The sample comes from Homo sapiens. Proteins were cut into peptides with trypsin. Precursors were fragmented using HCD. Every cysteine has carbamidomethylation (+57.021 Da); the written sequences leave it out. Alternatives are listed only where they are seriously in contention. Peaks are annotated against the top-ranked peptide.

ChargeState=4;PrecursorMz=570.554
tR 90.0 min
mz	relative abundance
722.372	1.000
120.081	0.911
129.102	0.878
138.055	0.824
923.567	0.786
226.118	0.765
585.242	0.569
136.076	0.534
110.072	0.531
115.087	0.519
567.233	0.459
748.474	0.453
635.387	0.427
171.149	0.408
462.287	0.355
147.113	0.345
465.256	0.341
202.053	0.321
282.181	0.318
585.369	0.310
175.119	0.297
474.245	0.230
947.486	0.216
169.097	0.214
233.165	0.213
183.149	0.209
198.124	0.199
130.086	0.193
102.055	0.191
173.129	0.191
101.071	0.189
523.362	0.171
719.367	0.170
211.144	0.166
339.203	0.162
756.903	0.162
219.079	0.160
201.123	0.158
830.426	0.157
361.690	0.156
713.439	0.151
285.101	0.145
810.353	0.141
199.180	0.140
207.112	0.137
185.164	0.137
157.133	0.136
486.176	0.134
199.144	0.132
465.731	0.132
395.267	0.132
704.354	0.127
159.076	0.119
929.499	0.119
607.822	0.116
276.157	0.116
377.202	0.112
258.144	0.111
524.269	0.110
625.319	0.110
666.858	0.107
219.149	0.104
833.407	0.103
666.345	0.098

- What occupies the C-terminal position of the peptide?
  Lysine, K.

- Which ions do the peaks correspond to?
  y1	147.113
y2	276.157
y3	377.202
y4	524.269
y5	625.319
y6	722.372
y6^2+	361.690
y8	947.486
y8^2+	474.245
b2	285.101
b4	486.176
b5	585.242
b7	810.353
b12^2+	666.858
y1-H2O	129.102
y1-NH3	130.086
y2-H2O	258.144
y6-H2O	704.354
y7-NH3	833.407
y8-NH3^2+	465.731
b5-H2O	567.233
internal PAL	282.181
internal IPQ	339.203
internal PALI	395.267
internal PQKPAL	635.387
imm Q	101.071
imm E	102.055
imm H	110.072
imm F	120.081

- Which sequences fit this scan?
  {"HM[+15.9949]NSVPQKPALIPQPTFTEK": "99%"}